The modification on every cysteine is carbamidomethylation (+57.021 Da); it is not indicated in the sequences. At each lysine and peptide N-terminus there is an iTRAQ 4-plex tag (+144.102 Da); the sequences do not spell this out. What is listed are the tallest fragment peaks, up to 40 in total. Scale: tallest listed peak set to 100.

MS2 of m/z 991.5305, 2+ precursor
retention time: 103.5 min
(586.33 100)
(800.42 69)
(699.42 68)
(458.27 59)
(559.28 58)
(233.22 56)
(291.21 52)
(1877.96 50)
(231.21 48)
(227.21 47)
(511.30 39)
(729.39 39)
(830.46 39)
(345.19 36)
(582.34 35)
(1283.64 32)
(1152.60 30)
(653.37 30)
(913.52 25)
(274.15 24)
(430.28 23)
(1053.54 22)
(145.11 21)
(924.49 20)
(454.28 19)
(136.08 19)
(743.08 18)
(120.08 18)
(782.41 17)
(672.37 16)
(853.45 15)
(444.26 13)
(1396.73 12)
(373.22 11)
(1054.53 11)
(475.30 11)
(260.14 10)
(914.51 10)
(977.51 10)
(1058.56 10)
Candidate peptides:
* EALQLMVEAAEAAGYK | firm, 99%
PTMs: only the fixed ones | Formula: C82[13C]6H144N20[15N]2O27S | Theoretical neutral mass: 1981.0434 Da | Mass error: +1.5 ppm | Matched intensity: 57% | Bonds covered: 15 of 15 | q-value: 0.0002 | Protein: Enolase (eno, Q5F8Z2) | Taxon: Neisseria gonorrhoeae | Neutral mass: 1981.046 Da
Assigned peaks: 291.21 -> y1; 454.28 -> y2; 511.30 -> y3; 582.34 -> y4; 653.37 -> y5; 782.41 -> y6; 853.45 -> y7; 924.49 -> y8; 1053.54 -> y9; 1152.60 -> y10; 1283.64 -> y11; 1396.73 -> y12; 274.15 -> b1; 345.19 -> b2; 458.27 -> b3; 586.33 -> b4; 699.42 -> b5; 830.46 -> b6; 430.28 -> a3; 136.08 -> imm(Y); 145.11 -> tag ion

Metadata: Organism of origin: Neisseria gonorrhoeae. Conditions of this sample: material: cells; medium: GC agar; time: 20 h growth; extract: whole-cell lysate, tryptic peptides; itraq channels: reference strain ATCC 49226 (114) and three cephalosporin-resistant clinical isolates (115, 116, 117). Peptides were produced with trypsin as the protease. Instrument | Q Exactive.